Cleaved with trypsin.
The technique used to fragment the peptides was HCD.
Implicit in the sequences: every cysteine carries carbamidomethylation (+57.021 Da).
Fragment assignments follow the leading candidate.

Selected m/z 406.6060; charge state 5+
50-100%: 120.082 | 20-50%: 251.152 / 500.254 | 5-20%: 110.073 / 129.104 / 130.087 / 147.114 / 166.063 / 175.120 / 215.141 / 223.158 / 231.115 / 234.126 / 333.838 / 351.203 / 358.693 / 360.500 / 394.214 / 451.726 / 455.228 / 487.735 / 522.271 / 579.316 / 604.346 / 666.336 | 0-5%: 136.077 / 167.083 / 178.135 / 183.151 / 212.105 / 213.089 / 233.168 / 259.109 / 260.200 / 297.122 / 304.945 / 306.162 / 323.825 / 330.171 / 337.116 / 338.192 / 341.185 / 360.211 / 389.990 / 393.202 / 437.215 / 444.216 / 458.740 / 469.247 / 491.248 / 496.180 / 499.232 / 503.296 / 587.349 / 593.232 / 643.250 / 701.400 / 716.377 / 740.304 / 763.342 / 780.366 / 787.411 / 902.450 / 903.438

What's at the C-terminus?
Lysine, i.e. K.

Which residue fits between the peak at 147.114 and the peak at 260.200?
It works out to 113.086, which fits leucine or isoleucine (L/I) (residue mass 113.084).

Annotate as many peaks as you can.
147.114 -> y1 +K | 260.200 -> y2 +L | 579.316 -> y5 +GDF | 716.377 -> y6 +H | 358.693 -> y6(2+) | 787.411 -> y7 +A | 394.214 -> y7(2+) | 902.450 -> y8 +N[Deamidated] | 451.726 -> y8(2+) | 500.254 -> y9(2+) +P | 333.838 -> y9(3+) | 251.152 -> b2 +LH | 458.740 -> b8(2+) | 306.162 -> b8(3+) | 129.104 -> y1-H2O | 130.087 -> y1-NH3 | 491.248 -> y9-H2O(2+) | 393.202 -> b7-NH3(2+) | 223.158 -> a2 | 212.105 -> int(NP) | 213.089 -> int(PD) | 341.185 -> int(PDK) | 455.228 -> int(PDKN) | 110.073 -> Imm-H | 120.082 -> Imm-F

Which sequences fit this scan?
LHPDKNPNNPN[Deamidated]AHGDFLK (secure, 99%)

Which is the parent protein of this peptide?
DnaJ homolog subfamily C member 10 (DNAJC10, Q8IXB1), residues 62 to 79.

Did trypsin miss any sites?
1 missed: after K5.

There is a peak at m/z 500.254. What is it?
m/z 500.254 represents y9(2+), namely the last 9 residues (PNAHGDFLK), charge 2+.

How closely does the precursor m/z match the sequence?
We calculate m/z 406.6035, so the error is +6.0 ppm.